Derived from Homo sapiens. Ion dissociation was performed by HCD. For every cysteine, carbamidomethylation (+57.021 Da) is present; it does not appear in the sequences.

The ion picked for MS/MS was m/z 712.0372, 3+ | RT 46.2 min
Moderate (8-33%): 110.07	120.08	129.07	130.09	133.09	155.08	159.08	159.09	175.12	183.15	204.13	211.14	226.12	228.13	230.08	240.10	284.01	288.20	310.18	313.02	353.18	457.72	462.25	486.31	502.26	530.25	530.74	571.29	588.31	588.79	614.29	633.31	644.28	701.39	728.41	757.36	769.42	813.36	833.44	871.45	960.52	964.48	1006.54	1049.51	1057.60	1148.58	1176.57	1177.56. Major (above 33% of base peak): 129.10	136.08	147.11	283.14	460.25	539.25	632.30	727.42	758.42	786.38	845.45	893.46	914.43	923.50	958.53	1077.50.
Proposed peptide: RESATSPGQYVLSGLQGGQAK (99%)
Calculated monoisotopic mass: 2133.0814 Da; Error: +3.9 ppm; Explained intensity: 62%; Bond coverage: 11 of 20; Protein match: SHC-transforming protein 4 (SHC4, Q6S5L8); Species: Homo sapiens; Order not fixed by the main ion series: R1-S6, P7-G8, G17-A20
Labelled peaks: 136.08 is imm Y; 845.45 is y(9); 914.43 is b(9); 958.53 is y(10); 539.25 is b(10)++; 632.30 is b(6); 758.42 is y(8); 1077.50 is b(10); 283.14 is int(PGQ); 786.38 is b(8); 129.10 is y(1)-H2O; 460.25 is y(5); 147.11 is y(1); 1176.57 is b(11); 588.31 is y(6); 155.08 is int(PG); 457.72 is b(9)++; 130.09 is y(1)-NH3; 1049.51 is a(10); 1057.60 is y(11); 588.79 is b(11)++; 530.74 is b(10)-NH3++; 530.25 is b(10)-H2O++; 701.39 is y(7); 614.29 is b(6)-H2O; 159.08 is int(SA); 1148.58 is a(11); 571.29 is y(6)-NH3